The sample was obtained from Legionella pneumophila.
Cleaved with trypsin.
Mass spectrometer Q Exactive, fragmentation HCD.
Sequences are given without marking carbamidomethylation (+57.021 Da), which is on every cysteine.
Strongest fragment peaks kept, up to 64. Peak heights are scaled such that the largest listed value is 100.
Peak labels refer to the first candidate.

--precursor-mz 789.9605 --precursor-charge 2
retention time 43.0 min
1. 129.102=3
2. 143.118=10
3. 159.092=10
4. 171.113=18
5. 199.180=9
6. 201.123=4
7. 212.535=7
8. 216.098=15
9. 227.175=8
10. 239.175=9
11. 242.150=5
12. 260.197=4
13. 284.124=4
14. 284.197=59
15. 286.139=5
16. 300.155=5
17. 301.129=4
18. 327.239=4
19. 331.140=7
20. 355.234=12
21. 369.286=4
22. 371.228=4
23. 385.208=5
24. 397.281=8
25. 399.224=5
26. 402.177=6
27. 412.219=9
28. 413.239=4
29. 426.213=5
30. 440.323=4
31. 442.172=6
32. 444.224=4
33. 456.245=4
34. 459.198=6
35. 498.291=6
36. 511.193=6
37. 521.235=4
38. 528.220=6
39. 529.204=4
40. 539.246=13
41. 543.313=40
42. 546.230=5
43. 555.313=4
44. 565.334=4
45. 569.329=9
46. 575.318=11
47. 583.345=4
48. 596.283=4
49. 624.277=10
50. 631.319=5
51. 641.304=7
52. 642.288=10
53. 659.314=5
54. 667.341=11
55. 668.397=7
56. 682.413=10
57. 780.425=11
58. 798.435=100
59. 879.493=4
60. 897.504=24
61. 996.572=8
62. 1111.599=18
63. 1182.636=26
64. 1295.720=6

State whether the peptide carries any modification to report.
No.

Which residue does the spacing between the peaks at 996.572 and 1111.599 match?
Between the peaks lies a gap of 115.027, matching aspartate (D), for which the residue mass is 115.027.

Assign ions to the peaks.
[(260.197, "y2"), (543.313, "y5"), (798.435, "y8"), (897.504, "y9"), (996.572, "y10"), (1111.599, "y11"), (1182.636, "y12"), (1295.720, "y13"), (171.113, "b2"), (284.197, "b3"), (397.281, "b4"), (583.345, "b6"), (682.413, "b7"), (780.425, "y8-18"), (879.493, "y9-18"), (565.334, "b6-18"), (143.118, "a2"), (369.286, "a4"), (199.180, "IL-28 internal"), (227.175, "IL internal"), (284.124, "PAD internal"), (286.139, "ADV internal"), (300.155, "IAD internal"), (385.208, "ADVV internal"), (399.224, "IADV internal"), (412.219, "PADK internal"), (413.239, "LIAD internal"), (539.246, "PGTPAD internal")]

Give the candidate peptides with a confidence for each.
{"GILIADVVPGTPADKL": "99%"}

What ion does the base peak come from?
The ion observed at m/z 798.435 is y8. It represents the last 8 residues (PGTPADKL), charge 1+.

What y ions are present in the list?
y2, y5, y8, y9, y10, y11, y12 and y13.

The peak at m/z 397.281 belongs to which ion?
That peak, m/z 397.281, is b4: the first 4 residues (GILI), charge 1+.

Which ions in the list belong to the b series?
b2, b3, b4, b6 and b7.